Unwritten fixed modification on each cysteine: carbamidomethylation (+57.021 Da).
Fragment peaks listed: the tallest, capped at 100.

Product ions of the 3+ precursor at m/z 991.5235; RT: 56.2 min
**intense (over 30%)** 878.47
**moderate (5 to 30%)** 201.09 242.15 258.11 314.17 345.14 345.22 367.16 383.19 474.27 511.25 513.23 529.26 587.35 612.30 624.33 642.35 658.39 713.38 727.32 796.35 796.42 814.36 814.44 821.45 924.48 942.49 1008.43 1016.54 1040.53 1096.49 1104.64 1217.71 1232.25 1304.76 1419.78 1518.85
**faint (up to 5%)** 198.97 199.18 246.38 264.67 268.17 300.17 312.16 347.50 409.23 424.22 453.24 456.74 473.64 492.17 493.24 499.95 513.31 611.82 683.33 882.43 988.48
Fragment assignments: [(345.22, "y3"), (474.27, "y4"), (587.35, "y5"), (658.39, "y6"), (821.45, "y7"), (878.47, "y8"), (1104.64, "y10"), (1304.76, "y12"), (1419.78, "y13"), (1518.85, "y14"), (201.09, "b2"), (314.17, "b3"), (529.26, "b5"), (642.35, "b6"), (713.38, "b7"), (814.44, "b8"), (942.49, "b9"), (424.22, "b4-H2O"), (511.25, "b5-H2O"), (624.33, "b6-H2O"), (796.42, "b8-H2O"), (924.48, "b9-H2O"), (242.15, "int. IQ"), (258.11, "int. EQ"), (345.14, "int. SEQ"), (513.23, "int. PASEQ"), (612.30, "int. PASEQV")]
Match: EAIQSLATQPASEQVDSLLLGYALEGIR (99%)
PTMs: none
Elemental formula: C130H214N34O45
Monoisotopic mass: 2971.5502 Da
Mass error: -0.5 ppm
Bonds covered: 17 of 27
Protein's organism: Chaetomium thermophilum
Residues the ladder does not order: E1-A2, Q4-S5, P10-Q14, S17-L18, G26-R28

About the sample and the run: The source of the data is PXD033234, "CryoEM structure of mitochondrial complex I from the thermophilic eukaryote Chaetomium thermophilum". The sample under study is from Thermochaetoides thermophila. Sample conditions: material: purified mitochondrial complex I. Protein cleavage by trypsin. The instrument in this experiment was Orbitrap Fusion Lumos; ions were fragmented by HCD.